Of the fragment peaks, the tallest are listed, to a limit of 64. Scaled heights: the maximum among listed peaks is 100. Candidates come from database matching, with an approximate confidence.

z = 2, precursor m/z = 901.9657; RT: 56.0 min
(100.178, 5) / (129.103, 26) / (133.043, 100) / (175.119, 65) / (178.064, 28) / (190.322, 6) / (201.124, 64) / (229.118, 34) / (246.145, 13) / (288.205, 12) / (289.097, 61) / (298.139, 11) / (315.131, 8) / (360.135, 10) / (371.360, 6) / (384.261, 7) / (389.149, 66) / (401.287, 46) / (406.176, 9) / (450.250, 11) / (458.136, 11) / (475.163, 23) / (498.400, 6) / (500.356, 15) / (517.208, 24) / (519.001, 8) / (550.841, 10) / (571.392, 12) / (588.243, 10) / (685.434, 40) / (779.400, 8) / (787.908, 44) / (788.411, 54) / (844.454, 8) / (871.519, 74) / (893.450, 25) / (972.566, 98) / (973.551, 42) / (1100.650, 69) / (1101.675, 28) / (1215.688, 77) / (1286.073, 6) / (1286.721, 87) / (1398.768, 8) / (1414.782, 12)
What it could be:
- DLC(cam)QADKTWNAVLLR (prob. 0.99)
Monoisotopic mass: 1801.9145 Da; Mass error: +1.3 ppm; Share of listed intensity explained: 84%; Bonds covered: 14 of 14; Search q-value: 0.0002; Precursor neutral mass: 1801.917 Da; Residues the ladder does not order: none
Assigned peaks: 175.119 -> y1 +R, 288.205 -> y2 +L, 401.287 -> y3 +L, 500.356 -> y4 +V, 571.392 -> y5 +A, 685.434 -> y6 +N, 871.519 -> y7 +W, 972.566 -> y8 +T, 1100.650 -> y9 +K, 550.841 -> y9(2+), 1215.688 -> y10 +D, 1286.721 -> y11 +A, 1414.782 -> y12 +Q, 787.908 -> y13(2+) +C(cam), 844.454 -> y14(2+) +L, 229.118 -> b2 +DL, 389.149 -> b3 +C(cam), 517.208 -> b4 +Q, 588.243 -> b5 +A, 384.261 -> y3-17, 779.400 -> y13-17(2+), 201.124 -> a2, 893.450 -> prec-17(2+), 289.097 -> int. C(cam)Q, 315.131 -> int. QAD, 360.135 -> int. C(cam)QA, 475.163 -> int. C(cam)QAD, 133.043 -> Imm-C(cam), 788.411 -> y13(2+)+i

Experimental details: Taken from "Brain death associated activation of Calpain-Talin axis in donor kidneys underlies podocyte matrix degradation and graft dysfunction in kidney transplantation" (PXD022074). Sampled organism(s): Homo sapiens. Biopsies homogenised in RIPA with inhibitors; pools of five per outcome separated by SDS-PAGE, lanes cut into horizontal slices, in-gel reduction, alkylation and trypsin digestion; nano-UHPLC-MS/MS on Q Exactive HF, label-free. Experimental condition: run type: fraction series; material: kidney cortex biopsy, pooled; fraction: gel slice 16. Proteolytic enzyme: trypsin. The instrument in this experiment was Q Exactive HF.